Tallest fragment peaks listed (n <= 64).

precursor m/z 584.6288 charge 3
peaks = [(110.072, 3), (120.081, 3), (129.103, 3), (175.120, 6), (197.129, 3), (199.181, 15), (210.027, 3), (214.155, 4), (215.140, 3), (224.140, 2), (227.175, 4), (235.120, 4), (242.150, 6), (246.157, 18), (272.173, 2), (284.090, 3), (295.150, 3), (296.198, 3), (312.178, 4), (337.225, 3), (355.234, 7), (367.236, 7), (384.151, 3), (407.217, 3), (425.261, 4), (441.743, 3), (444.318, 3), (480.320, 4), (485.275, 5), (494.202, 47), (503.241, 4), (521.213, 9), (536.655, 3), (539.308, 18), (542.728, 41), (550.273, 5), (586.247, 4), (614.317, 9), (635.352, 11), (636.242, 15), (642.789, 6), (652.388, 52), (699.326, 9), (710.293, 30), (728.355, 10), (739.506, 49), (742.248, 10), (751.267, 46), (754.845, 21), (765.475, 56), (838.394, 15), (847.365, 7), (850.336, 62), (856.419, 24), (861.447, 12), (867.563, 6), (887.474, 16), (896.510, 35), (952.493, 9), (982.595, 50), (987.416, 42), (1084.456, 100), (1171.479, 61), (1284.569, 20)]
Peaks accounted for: y1 175.120, y2 246.157, y4 521.213, y5 636.242, y6 751.267, y7 850.336, y8(2+) 494.202, y9 1084.456, y9(2+) 542.728, y10 1171.479, y10(2+) 586.247, y11 1284.569, y11(2+) 642.789, y12(2+) 699.326, b2 227.175, b3 355.234, y13-17(2+) 754.845, b3-18 337.225, a2 199.181, internal IQ-28 214.155, internal PH 235.120, internal IQ 242.150, immonium H 110.072
Interpretation: LIQLISPHVDDC[Carbamidomethyl]DAR (prob. 99%)
Mods: carbamidomethylation on C12 | Elemental formula: C74H122N22O25S | Calculated monoisotopic mass: 1750.8672 Da | Explained intensity: 49% | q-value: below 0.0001 | From protein: Putative Pb-reticulocyte-binding protein (BN1205_060210, A0A125YNU0) | Residues: 208-222 | Taxon: Toxoplasma gondii | Measured neutral mass: 1750.865 Da
Probable co-eluting peptide: GQDGAPVVAILK, 2+, precursor 584.34. Ions: y4 444.318, y7 739.506, y9 867.563, y10 982.595

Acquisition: Species listed for the study: Homo sapiens and Toxoplasma gondii RH. Conditions of this sample: strain: RH AP2XII-1 mAID / AP2XI-2 mAID; material: infected human foreskin fibroblast cells; genotype: AP2XII-1 and AP2XI-2 conditional double knockdown (auxin-inducible degron); treatment: indole-3-acetic acid (AP2 depletion); time: 48 h; medium: DMEM with 10% fetal bovine serum. Proteins were subjected to digestion with trypsin. The mass spectrometer used for acquisition was Q Exactive HF.